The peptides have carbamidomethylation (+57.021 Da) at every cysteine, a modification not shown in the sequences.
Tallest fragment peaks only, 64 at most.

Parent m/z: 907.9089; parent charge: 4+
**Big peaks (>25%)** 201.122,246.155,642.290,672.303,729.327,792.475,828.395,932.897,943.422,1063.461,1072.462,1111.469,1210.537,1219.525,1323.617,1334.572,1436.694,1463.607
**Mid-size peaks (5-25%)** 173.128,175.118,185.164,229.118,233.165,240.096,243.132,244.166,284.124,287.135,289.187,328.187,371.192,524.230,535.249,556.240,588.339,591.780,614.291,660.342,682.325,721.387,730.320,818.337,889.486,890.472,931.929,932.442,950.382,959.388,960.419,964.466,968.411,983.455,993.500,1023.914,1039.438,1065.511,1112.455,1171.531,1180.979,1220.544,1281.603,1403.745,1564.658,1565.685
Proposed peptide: FLDEHPGGEEVLLEQAGGDATEN(+0.98)FEDVGHSSDAR
Confidence in the match: 0.98
Formula: C153H226N42O61 | Monoisotopic mass: 3627.5874 Da | Mass error: +5.3 ppm | Intensity explained: 63% | Backbone bonds with an ion: 20 of 33 | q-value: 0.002 | Residues the ladder does not order: F1-H5, P6-E10, E14-Q15, G17-D19, S30-D32
Labelled peaks: 175.12 -> y1, 246.16 -> y2, 535.25 -> y5, 672.30 -> y6, 729.33 -> y7, 828.40 -> y8, 943.42 -> y9, 1072.46 -> y10, 1219.53 -> y11, 1334.57 -> y12, 1463.61 -> y13, 1564.66 -> y14, 818.34 -> y15++, 932.90 -> y18++, 968.41 -> y19++, 642.29 -> b5, 1111.47 -> b10, 556.24 -> b10++, 1210.54 -> b11, 1323.62 -> b12, 1436.69 -> b13, 959.39 -> y19-H2O++, 1023.91 -> y20-NH3++, 233.17 -> a2, 614.29 -> a5, 201.12 -> int(LD-CO), 229.12 -> int(LD), 243.13 -> int(LE), 371.19 -> int(LEQ)

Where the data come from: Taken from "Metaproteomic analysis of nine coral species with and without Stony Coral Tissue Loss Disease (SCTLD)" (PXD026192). Sample conditions: organism: Dichocoenia stokesii; material: coral nubbin (tissue with skeleton). Proteolysis was carried out with trypsin. Measurements were performed with Orbitrap Fusion Lumos as the instrument.